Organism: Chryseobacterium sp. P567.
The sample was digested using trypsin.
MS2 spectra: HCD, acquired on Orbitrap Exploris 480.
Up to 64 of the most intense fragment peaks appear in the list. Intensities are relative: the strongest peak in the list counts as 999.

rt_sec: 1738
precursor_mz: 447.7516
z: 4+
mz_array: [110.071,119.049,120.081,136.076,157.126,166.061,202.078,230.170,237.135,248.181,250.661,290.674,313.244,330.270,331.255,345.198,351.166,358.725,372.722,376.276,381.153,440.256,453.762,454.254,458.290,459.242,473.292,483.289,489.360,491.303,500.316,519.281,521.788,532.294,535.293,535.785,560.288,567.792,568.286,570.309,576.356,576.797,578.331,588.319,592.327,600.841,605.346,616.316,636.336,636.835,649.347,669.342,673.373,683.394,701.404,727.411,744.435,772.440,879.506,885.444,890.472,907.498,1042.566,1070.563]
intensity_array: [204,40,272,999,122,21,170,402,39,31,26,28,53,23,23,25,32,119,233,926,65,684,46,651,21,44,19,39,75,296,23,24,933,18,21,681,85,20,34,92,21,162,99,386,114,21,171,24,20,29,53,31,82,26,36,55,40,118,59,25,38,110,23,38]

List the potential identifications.
(tmt)-NRPFYYLNDK(tmt)
Chance of being right: 0.99

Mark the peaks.
376.276 (y_1), 491.303 (y_2), 605.346 (y_3), 500.316 (b_2), 250.661 (b_2++), 744.435 (b_4), 372.722 (b_4++), 907.498 (b_5), 454.254 (b_5++), 1070.563 (b_6), 535.785 (b_6++), 592.327 (b_7++), 649.347 (b_8++), 473.292 (y_2-H2O), 588.319 (y_3-NH3), 701.404 (y_4-NH3), 483.289 (b_2-NH3), 290.674 (b_3-NH3++), 727.411 (b_4-NH3), 890.472 (b_5-NH3), 879.506 (a_5), 1042.566 (a_6), 120.081 (Imm-F), 136.076 (Imm-Y), 230.170 (intact tag)

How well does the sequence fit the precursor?
Calculated m/z 447.7516 implies an error of +0.1 ppm.